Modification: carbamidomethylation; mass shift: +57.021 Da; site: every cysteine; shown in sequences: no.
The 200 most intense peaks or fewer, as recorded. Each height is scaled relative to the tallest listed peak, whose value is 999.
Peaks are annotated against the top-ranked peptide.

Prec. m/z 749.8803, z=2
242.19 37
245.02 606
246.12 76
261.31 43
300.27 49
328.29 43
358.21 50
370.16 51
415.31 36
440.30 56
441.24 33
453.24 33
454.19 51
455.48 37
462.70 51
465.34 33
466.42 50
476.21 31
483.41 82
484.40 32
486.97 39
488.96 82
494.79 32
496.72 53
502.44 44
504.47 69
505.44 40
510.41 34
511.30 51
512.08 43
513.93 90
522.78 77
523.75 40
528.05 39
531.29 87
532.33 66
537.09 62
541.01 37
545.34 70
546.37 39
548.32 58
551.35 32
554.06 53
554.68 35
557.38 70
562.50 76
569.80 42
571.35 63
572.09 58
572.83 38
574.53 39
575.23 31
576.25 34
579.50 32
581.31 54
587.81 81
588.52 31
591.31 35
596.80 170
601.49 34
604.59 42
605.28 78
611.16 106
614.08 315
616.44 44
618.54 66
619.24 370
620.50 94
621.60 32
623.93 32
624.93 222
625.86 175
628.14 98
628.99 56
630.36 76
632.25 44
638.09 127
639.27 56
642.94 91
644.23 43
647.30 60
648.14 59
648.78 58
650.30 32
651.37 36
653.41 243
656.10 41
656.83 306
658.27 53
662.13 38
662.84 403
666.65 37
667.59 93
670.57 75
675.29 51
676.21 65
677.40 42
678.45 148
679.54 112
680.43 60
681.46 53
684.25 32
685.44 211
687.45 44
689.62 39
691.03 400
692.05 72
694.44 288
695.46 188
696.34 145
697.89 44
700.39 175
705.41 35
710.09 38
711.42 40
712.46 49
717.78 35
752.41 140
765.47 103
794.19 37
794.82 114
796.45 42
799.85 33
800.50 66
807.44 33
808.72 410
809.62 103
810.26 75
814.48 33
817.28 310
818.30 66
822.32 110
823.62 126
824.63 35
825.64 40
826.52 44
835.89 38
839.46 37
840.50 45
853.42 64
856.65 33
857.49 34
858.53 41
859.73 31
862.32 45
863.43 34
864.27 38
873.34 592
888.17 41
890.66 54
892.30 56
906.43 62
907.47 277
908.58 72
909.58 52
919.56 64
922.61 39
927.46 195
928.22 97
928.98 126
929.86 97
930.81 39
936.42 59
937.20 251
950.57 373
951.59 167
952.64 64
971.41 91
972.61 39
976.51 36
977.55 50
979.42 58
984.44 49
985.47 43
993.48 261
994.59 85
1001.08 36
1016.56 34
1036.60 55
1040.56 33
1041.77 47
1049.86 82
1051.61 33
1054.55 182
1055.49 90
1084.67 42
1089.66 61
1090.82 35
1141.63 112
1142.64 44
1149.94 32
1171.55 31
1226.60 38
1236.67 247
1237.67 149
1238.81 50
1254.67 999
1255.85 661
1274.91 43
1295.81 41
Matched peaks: y(2) +PE = 245.02, y(3) +L = 358.21, y(6) +IFS = 705.41, y(9) +KHN = 1084.67, y(11)^2 +IS = 642.94, y(12)^2 +D = 700.39, b(8) = 907.47, b(9) +F = 1054.55, b(10) +S = 1141.63, b(11) +L = 1254.67, b(11)-H2O = 1236.67, b(8) 13C = 908.58, b(9) 13C = 1055.49, b(10) 13C = 1142.64, b(11) 13C = 1255.85
Proposed sequence: [Acetyl]-GDISKHNIFSLPE (prob. 0.99)
Mods: acetylation on the N-terminus | Chemical formula: C67H103N17O22 | Mass error: -0.2 ppm | Backbone bonds with an ion: 8 of 12 | Protein: tRNA endonuclease vms1 (vms1, O74977) | Position in protein: 2-14 | Taxon: Schizosaccharomyces pombe | Stretches of unproven order: I3-S4, K5-N7, P12-E13

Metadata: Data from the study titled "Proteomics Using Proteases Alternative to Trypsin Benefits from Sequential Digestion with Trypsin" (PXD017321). Sample from Schizosaccharomyces pombe OY26. Acquisition details: instrument LTQ Orbitrap Elite, fragmentation CID. Fragments were measured at unit resolution, so match them within 0.5 m/z.